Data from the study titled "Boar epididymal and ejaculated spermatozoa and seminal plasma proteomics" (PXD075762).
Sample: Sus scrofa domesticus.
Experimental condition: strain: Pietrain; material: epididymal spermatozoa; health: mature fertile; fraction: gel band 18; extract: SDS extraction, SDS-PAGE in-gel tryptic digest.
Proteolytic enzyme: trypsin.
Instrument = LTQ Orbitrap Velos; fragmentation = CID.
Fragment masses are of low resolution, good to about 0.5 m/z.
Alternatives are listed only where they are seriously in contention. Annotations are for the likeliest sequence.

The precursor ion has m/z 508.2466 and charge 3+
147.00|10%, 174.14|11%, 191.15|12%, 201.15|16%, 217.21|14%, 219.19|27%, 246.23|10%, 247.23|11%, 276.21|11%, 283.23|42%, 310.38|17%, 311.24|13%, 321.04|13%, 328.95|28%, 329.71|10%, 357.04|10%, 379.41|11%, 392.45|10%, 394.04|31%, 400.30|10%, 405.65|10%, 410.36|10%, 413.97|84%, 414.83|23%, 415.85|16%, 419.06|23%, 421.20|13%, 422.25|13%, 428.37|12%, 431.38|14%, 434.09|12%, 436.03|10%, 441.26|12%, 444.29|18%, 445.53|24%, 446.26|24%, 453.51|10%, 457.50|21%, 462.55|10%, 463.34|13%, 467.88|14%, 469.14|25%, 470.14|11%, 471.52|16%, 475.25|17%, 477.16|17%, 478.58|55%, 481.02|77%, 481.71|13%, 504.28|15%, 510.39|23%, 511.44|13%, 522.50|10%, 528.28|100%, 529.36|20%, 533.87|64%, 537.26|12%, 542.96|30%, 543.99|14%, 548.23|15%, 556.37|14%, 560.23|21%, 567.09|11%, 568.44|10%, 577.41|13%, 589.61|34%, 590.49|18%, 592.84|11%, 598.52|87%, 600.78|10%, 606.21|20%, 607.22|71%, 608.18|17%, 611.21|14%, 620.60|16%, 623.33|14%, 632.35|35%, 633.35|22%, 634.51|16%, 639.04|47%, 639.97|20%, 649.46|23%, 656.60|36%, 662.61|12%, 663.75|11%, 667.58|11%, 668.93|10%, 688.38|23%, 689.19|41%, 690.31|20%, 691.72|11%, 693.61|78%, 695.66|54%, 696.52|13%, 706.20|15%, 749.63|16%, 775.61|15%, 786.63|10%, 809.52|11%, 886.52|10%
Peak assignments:
m/z 147.00: y1
m/z 528.28: y4
m/z 656.60: y5
m/z 413.97: y7^2
m/z 478.58: y8^2
m/z 542.96: y9^2
m/z 688.38: y11^2
m/z 533.87: b9^2
m/z 689.19: b11^2
m/z 283.23: a2
m/z 607.22: b10^2 or y10^2
m/z 529.36: y4 iso1
Candidate: M(ox)YQEEGLKAFYK (99%)
Chemical formula: C70H103N15O21S | Calculated monoisotopic mass: 1521.7174 Da | Precursor mass error: +0.4 ppm | Explained intensity: 26% | Bonds covered: 8 of 11 | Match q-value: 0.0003 | Observed mass: 1521.718 Da | Residues the ladder does not order: Y2-Q3, G6-L7, F10-Y11